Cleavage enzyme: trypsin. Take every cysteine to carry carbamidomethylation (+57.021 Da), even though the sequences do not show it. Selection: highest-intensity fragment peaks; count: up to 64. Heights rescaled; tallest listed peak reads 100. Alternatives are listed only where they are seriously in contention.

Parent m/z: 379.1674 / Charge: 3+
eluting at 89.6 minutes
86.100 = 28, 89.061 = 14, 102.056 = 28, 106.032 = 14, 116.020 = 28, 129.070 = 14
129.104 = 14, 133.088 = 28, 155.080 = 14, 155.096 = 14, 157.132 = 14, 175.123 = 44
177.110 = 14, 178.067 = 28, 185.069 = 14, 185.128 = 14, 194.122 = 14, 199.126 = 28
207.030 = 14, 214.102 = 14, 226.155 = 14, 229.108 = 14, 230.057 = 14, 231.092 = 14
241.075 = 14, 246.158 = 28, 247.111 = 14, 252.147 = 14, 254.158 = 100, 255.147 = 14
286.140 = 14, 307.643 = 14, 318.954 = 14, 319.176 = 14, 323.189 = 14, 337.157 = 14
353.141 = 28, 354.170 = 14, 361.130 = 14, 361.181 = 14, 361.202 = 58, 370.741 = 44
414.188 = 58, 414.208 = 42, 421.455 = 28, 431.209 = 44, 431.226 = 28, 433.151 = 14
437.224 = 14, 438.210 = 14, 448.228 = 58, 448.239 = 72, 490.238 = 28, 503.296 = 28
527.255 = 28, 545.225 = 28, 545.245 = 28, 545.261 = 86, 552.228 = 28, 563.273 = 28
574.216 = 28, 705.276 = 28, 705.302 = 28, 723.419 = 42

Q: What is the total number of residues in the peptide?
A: It has 8 residues.

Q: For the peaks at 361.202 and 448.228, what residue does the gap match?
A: It works out to 87.026, which fits serine (S) (residue mass 87.032).

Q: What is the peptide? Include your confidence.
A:
* RPCCNSWR, probability 0.99

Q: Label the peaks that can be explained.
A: b2 (254.158) | y2 (361.202) | b3 (414.188) | y3 (448.228) | y3-NH3 (431.209) | y5-NH3++ (353.141) | y4-NH3 (545.245) | b4 (574.216) | y5-NH3 (705.276) | y6-NH3++ (433.151)

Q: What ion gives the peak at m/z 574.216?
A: m/z 574.216: b4, the first 4 residues (RPCC), charge 1+.

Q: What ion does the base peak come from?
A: At m/z 254.158 the ion is b2, which denotes the first 2 residues (RP), charge 1+.

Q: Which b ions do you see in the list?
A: b2, b3 and b4.

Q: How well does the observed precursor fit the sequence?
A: The expected m/z is 379.1676, making the error -0.7 ppm.